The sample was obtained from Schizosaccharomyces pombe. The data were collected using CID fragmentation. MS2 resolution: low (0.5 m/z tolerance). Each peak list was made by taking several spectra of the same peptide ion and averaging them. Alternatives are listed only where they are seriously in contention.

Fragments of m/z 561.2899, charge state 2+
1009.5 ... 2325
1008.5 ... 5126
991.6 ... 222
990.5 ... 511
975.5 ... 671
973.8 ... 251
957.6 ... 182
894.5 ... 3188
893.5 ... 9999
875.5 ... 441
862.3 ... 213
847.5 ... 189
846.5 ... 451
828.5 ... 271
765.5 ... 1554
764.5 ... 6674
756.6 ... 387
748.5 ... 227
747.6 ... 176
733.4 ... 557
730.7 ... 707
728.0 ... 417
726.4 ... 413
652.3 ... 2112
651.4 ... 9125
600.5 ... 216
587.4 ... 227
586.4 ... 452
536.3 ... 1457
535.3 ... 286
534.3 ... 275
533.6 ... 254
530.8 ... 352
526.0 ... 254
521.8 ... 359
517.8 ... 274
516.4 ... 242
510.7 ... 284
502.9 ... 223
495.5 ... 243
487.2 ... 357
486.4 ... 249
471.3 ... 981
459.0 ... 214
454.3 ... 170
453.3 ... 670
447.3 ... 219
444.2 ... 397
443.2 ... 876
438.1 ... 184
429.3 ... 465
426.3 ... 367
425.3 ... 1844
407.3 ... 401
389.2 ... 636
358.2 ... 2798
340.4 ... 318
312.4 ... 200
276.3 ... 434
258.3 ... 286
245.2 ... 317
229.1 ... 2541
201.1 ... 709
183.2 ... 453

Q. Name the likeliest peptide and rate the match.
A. IDEIDFIEK (confident, 99%)

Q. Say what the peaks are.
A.
ion	m/z
y7	893.5
y5	651.4
y6	764.5
y8	1008.5
y7 13C	894.5
b3	358.2
b2	229.1
y8 13C	1009.5
y5 13C	652.3
y6 13C	765.5
y4	536.3
b4	471.3
a4	443.2
a2	201.1
b8	975.5
b4-H2O	453.3
y3	389.2
b6	733.4
y8-H2O	990.5
b5	586.4
b7	846.5
y7-H2O	875.5
y2	276.3
b7-H2O	828.5
b5 13C	587.4
y8-H2O 13C	991.6
y7^2+	447.3
b7 13C	847.5

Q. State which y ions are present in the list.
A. y2, y3, y4, y5, y6, y7 and y8.